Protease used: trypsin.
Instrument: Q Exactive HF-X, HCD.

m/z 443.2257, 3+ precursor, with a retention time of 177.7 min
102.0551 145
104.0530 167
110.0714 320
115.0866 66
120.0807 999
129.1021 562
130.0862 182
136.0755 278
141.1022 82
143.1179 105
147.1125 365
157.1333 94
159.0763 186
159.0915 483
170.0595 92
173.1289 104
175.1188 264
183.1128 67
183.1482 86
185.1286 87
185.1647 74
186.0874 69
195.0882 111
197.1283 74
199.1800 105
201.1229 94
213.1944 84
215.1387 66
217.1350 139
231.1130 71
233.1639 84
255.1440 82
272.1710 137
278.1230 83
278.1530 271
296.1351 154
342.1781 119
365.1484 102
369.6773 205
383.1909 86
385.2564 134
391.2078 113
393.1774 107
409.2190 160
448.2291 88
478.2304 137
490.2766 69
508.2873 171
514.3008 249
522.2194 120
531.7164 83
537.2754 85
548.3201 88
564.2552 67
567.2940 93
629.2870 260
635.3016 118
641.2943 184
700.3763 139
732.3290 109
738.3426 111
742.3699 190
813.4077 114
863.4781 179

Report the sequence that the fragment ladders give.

Taking the precursor at m/z 443.2257 with its charge of 3+, we get a neutral mass of 1326.655 Da.

y series from the C-terminal end, starting value H2O + H+ (19.018):
y1 147.1125: +128.0947 = K
y2 278.1530: +131.0405 = M
y3 393.1774: +115.0244 = D
y4 522.2194: +129.0420 = E
y5 635.3016: +113.0822 = L/I
Final y -> MH+: 692.36 = unidentified residues

Here is the b series, read from the N-terminus and starting from a proton (1.007):
b2 195.0882: +194.0809 = tentatively G + H, order unknown
b3 296.1351: +101.0469 = T
b4 409.2190: +113.0839 = L/I
b5 508.2873: +99.0683 = V

Given the precursor mass, the b ion at 508.2873 and the y ion at 635.3016 break bonds that are 185.08 apart: tentatively A + N, or G + Q, order unknown

That gives {194.0809}TLV{185.08}LEDMK; these steps do not settle the rest. Each L may be isoleucine.

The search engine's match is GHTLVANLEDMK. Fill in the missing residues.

194.0809: GH, 194.080 by calculation
185.08: AN, 185.080 by calculation
Peptide mass: 1326.660 Da (calculated).

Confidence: 0.99
Fragment assignments: 147.1125 y(1), 278.1530 y(2), 393.1774 y(3), 522.2194 y(4), 635.3016 y(5), 567.2940 y(10)++, 195.0882 b(2), 296.1351 b(3), 409.2190 b(4), 508.2873 b(5), 129.1021 y(1)-H2O, 130.0862 y(1)-NH3, 732.3290 y(6)-NH3, 278.1230 b(3)-H2O, 391.2078 b(4)-H2O, 490.2766 b(5)-H2O, 102.0551 immonium E, 104.0530 immonium M, 110.0714 immonium H